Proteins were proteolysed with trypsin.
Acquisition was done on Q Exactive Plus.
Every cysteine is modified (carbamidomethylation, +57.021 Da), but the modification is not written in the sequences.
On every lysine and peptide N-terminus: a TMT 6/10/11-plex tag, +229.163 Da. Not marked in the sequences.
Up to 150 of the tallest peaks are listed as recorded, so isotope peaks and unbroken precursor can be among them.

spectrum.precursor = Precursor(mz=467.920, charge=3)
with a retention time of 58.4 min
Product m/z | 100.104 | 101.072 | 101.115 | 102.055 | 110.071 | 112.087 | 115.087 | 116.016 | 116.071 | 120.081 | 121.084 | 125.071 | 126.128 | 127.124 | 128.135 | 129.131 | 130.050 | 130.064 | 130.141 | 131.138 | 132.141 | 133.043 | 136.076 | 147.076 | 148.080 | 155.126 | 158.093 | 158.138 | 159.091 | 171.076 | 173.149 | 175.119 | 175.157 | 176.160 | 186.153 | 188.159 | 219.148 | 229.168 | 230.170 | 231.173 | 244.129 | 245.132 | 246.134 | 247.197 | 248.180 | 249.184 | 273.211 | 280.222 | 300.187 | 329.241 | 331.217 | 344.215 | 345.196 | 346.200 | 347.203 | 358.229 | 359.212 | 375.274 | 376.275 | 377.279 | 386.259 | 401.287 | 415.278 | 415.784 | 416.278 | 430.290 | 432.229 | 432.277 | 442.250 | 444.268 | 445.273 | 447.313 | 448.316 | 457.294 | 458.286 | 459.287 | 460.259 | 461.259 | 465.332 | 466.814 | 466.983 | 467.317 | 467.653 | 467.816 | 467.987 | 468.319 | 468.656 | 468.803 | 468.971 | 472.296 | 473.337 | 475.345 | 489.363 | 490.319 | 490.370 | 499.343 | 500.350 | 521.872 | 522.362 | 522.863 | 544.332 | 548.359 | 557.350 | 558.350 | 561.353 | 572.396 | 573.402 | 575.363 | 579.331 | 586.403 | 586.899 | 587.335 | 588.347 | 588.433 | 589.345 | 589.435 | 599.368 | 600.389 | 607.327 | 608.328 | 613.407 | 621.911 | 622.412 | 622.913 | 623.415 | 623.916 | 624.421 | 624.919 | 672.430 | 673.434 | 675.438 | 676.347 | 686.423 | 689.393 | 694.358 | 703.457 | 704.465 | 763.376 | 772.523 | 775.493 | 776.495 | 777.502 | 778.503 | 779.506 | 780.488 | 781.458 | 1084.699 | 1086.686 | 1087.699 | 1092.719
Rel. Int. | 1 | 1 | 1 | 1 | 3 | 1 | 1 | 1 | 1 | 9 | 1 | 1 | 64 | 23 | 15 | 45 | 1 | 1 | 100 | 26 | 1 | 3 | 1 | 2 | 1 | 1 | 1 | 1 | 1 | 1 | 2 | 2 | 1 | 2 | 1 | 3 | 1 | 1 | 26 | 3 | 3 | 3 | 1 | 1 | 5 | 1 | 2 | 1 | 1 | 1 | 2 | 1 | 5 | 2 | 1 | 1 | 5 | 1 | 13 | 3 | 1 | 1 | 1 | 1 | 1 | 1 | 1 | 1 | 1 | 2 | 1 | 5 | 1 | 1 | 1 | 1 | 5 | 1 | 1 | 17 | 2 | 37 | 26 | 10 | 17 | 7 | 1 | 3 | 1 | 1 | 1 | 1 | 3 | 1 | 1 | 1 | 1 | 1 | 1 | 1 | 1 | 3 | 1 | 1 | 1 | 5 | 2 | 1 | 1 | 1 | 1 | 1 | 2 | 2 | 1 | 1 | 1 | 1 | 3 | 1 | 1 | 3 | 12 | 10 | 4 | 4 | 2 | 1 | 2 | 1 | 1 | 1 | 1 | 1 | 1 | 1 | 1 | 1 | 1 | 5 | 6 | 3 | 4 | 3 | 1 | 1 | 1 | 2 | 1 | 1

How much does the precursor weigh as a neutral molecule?
Neutral mass = 3 × (m/z − 1.00728) = 1400.738 Da.

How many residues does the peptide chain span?
A total of 8 residues.

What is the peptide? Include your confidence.
ETFSCTAK
Reliability: 99%

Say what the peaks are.
376.275 = y1, 447.313 = y2, 548.359 = y3, 359.212 = b1, 460.259 = b2, 607.327 = b3, 694.358 = b4, 430.290 = y2-NH3, 442.250 = b2-H2O, 676.347 = b4-H2O, 331.217 = a1, 579.331 = a3, 102.055 = Imm-E, 120.081 = Imm-F, 133.043 = Imm-C(cam), 230.170 = cleaved tag, 126.128 = reporter, 127.124 = reporter, 128.135 = reporter, 129.131 = reporter, 130.141 = reporter, 131.138 = reporter, 121.084 = Imm-F isotope, 132.141 = reporter isotope, 231.173 = cleaved tag isotope, 377.279 = y1 isotope, 448.316 = y2 isotope, 461.259 = b2 isotope, 608.328 = b3 isotope

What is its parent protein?
Ig-like domain-containing protein (A0A9L0SDG9), residues 231 to 238 (shared; other genes: 8).

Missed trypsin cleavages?
Zero.